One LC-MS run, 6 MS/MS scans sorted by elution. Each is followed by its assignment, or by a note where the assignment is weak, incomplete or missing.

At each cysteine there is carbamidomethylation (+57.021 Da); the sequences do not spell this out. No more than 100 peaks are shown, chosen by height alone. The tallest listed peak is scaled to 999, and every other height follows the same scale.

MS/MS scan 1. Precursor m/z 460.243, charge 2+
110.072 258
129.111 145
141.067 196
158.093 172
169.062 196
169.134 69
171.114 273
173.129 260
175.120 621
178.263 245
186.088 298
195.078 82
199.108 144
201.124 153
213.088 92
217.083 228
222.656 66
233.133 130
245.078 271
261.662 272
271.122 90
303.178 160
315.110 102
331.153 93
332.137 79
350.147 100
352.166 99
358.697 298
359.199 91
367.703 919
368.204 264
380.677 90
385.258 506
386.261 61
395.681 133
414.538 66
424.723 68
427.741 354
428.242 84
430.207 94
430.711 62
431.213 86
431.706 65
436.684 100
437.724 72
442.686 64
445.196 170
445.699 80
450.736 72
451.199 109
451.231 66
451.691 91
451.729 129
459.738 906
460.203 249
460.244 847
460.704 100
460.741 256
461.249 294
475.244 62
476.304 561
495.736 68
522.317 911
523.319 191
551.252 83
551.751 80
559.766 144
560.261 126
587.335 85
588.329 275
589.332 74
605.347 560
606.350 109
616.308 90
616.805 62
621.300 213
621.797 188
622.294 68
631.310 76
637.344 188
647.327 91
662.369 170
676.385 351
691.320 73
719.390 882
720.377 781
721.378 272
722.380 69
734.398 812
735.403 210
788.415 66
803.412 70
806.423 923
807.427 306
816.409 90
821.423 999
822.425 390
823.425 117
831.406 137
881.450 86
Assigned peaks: y6 2+ (367.703); y4 (522.317); p 2+ (460.244); y6 (734.398); y1 (175.120); y3 (385.258); b2 (186.088); y6-H2O 2+ (358.697); y4 2+ (261.662); y6 2+ isotope (368.204); imm. H (110.072); y6 isotope (735.403); b2-NH3 (169.062); y4 isotope (523.319); y5 (637.344); a2 (158.093); p-NH3 2+ (451.729); internal-PDH (350.147); y6-H2O 2+ isotope (359.199); y7 2+ (424.723); y3 isotope (386.261)
First choice: ANPDHPLR
Estimated confidence: 95%

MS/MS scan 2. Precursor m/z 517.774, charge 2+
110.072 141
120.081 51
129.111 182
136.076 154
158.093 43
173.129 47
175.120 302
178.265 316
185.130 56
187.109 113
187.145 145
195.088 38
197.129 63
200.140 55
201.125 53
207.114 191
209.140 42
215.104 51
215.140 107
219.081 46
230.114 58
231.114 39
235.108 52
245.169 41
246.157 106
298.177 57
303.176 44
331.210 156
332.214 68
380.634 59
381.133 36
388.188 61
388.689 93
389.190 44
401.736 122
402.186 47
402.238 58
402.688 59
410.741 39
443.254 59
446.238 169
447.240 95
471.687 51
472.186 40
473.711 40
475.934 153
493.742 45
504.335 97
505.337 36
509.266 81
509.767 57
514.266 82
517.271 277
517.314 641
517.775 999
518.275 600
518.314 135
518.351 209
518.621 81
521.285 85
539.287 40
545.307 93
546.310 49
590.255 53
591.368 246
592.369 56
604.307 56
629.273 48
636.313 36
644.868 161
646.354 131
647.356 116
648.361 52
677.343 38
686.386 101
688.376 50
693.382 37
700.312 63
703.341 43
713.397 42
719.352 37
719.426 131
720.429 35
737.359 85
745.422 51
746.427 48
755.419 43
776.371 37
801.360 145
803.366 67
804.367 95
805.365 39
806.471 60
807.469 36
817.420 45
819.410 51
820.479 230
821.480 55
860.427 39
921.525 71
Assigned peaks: p 2+ (517.775); p 2+ isotope (518.275); y1 (175.120); y4 (521.285); b4 (514.266); p-NH3 2+ (509.266); p-NH3 2+ isotope (509.767); imm. F (120.081); y2 (303.176); y1-NH3 (158.093); b7 (860.427); y5 (636.313)
First choice: RIEDAFQR
Estimated confidence: 30%

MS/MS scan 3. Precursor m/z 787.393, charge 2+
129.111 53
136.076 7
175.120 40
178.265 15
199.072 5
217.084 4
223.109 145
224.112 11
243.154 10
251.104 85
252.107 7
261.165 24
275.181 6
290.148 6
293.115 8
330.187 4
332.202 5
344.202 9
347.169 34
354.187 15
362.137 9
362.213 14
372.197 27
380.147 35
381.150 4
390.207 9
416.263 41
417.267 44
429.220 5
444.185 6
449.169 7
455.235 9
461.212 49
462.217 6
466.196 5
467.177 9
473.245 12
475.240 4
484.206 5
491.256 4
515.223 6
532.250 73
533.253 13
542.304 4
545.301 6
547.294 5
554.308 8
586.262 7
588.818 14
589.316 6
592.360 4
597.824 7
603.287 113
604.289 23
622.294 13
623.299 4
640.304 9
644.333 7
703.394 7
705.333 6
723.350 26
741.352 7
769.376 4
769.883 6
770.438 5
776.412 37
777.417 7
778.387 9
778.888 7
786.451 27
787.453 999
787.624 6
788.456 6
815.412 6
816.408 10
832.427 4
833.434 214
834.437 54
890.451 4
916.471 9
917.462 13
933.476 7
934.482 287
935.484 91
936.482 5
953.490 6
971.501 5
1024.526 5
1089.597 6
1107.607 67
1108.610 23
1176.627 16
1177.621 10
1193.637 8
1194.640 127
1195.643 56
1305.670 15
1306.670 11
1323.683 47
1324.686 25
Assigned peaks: no assignments
First choice: none found

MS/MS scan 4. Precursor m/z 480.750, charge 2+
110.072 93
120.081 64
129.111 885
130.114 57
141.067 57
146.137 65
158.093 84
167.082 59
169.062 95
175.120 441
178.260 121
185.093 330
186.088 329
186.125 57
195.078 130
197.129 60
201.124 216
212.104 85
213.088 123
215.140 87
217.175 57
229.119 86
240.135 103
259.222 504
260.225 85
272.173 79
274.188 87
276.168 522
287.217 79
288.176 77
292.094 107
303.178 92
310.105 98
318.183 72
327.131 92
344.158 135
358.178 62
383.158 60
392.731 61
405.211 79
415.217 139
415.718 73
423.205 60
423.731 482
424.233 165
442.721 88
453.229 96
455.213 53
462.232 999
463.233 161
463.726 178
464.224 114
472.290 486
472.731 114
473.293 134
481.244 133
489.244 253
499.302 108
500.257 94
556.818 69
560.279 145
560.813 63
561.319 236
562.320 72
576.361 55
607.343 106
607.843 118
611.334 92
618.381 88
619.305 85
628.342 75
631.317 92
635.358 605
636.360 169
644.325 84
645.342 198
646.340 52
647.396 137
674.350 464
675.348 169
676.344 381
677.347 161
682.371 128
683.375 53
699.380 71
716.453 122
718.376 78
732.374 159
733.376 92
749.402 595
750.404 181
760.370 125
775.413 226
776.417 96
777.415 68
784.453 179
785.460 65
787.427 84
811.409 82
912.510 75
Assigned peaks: y2 (276.168); y1 (175.120); y5 (676.344); b2 (186.088); y4 (561.319); y6 (775.413); y5 isotope (677.347); y6 isotope (776.417); b2-NH3 (169.062); a2 (158.093); y4 isotope (562.320); y6 2nd isotope (777.415); b4-NH3 (383.158)
First choice: ANVDVWTR
Estimated confidence: 80%

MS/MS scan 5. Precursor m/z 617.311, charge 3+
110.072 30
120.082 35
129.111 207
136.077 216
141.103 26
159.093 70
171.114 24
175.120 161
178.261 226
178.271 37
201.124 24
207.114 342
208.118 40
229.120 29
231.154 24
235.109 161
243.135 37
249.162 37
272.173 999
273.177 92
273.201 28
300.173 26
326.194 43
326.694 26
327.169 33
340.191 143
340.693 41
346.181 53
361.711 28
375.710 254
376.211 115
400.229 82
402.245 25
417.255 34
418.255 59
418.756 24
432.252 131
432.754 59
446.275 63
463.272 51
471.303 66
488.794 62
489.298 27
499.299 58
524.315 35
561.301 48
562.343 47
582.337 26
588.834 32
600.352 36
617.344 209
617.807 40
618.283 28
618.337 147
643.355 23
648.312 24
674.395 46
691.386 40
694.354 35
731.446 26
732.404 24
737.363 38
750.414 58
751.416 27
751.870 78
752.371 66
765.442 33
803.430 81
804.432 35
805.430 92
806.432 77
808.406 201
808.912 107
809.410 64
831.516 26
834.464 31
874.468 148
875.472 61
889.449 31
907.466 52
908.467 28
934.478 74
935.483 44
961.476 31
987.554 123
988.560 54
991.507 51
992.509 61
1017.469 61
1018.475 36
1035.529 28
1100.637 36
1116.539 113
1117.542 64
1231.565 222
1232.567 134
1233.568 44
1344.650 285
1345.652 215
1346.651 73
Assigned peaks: y2 (272.173); a2 (207.114); imm. Y (136.077); y13 2+ (808.406); b2 (235.109); y1 (175.120); y13 2+ isotope (808.912); y2 isotope (273.177); y12 2+ (751.870); y12 2+ isotope (752.371); y13 2+ 2nd isotope (809.410); a2 isotope (208.118); y11 2+ (694.354); y7 (889.449); b8 (961.476); internal-PYELD (618.283)
First choice: AYLDVNREPYELDPR
Estimated confidence: 95%

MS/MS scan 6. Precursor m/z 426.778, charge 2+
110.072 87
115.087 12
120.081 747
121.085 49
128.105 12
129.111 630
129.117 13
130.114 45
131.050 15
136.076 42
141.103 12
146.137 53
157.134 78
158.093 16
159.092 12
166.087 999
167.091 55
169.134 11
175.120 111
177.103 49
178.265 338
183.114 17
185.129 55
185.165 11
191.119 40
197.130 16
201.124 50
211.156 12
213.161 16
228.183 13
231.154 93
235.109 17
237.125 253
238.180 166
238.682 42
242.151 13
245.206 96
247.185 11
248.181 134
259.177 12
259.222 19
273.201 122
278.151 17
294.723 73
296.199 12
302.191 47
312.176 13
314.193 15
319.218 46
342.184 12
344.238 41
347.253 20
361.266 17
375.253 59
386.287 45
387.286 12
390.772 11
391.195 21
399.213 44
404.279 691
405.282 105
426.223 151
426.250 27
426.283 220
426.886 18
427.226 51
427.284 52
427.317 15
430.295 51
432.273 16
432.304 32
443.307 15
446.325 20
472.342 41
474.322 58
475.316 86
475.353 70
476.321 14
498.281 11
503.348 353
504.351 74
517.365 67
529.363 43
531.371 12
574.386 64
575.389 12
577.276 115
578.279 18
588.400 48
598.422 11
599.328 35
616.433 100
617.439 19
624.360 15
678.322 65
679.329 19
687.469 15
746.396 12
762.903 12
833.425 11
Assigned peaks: no assignments
First choice: unknown

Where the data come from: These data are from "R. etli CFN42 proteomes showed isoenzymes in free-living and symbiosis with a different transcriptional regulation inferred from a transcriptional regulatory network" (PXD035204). In terms of species, the sample is from Rhizobium etli CFN 42. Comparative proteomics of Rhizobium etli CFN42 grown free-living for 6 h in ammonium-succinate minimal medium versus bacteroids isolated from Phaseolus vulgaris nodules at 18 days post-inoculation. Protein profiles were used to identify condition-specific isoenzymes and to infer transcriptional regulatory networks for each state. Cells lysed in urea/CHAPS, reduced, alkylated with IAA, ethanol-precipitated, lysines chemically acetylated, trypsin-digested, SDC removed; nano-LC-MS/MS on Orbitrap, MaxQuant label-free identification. Sample details: strain: CFN42; material: bacteroids from root nodules; setting: symbiosis with Phaseolus vulgaris; time: 18 days post-inoculation. The sample was digested using trypsin. Spectra from LTQ, fragmentation method HCD.